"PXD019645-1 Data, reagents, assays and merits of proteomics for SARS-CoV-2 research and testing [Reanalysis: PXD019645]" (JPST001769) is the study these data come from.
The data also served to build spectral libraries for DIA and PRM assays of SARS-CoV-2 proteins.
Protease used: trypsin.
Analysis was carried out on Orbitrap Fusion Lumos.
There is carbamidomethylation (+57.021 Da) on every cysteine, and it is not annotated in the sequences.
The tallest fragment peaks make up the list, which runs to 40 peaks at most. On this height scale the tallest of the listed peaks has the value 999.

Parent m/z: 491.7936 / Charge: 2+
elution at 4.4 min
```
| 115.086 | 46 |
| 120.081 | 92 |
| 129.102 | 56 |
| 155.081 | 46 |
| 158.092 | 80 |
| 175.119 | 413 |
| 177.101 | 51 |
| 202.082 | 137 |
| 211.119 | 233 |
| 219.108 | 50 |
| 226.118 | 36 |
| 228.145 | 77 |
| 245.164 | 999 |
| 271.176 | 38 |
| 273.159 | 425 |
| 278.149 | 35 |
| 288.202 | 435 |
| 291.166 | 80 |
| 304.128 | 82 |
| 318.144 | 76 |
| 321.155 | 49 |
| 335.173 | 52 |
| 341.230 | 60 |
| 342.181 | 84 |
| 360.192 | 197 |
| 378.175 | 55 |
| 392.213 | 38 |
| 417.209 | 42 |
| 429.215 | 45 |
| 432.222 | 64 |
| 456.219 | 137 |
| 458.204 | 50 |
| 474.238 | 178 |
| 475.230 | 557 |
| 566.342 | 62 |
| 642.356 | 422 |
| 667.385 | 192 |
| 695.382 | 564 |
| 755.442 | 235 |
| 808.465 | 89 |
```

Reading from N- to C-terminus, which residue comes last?
R, arginine.

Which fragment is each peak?
158.092: y1-NH3, 175.119: y1, 211.119: b2-NH3, 226.118: internal PQ, 228.145: b2, 271.176: y2-NH3, 288.202: y2, 341.230: b3, 566.342: b5, 642.356: y5, 667.385: a6, 695.382: b6, 755.442: y6, 808.465: b7

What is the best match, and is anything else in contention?
ARLPQEIR (confidence 0.99)

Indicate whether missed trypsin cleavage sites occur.
Yes: after R2 (1 in all).

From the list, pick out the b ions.
b2, b3, b5, b6 and b7.